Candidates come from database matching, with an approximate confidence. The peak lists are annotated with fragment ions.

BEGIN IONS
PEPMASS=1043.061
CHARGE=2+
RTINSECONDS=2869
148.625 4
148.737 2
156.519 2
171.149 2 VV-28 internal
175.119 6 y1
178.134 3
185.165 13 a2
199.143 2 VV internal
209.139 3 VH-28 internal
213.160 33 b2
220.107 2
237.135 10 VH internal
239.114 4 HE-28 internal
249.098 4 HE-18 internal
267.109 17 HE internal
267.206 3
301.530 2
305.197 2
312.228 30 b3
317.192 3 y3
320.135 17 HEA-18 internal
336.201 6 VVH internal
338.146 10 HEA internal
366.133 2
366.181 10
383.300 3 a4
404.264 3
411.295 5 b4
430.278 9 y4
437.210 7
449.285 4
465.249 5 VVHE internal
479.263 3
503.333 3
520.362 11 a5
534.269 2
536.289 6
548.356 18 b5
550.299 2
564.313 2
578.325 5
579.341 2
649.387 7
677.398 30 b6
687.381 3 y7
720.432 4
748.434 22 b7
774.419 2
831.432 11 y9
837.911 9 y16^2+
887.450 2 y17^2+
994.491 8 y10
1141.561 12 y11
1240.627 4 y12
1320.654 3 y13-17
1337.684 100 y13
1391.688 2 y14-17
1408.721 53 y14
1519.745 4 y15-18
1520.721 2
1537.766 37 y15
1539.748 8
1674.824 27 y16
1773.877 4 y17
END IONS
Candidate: LVVVHEAPVFYGSGAEIAAR (99%)
Modifications: none; Molecular formula: C96H149N25O27; Monoisotopic mass: 2084.1055 Da; Matched intensity: 85%; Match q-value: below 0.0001; Order taken from the database: L1-V2, G12-S13, G14-E16

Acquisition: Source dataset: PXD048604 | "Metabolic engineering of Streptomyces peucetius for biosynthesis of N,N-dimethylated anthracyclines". Sample: Streptomyces peucetius subsp. caesius. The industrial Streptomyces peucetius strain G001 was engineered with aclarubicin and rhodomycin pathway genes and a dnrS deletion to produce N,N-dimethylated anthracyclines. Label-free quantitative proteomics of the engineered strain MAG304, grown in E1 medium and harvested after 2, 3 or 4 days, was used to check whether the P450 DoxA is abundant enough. Protein digestion was performed with trypsin. Instrument: Q Exactive HF, HCD.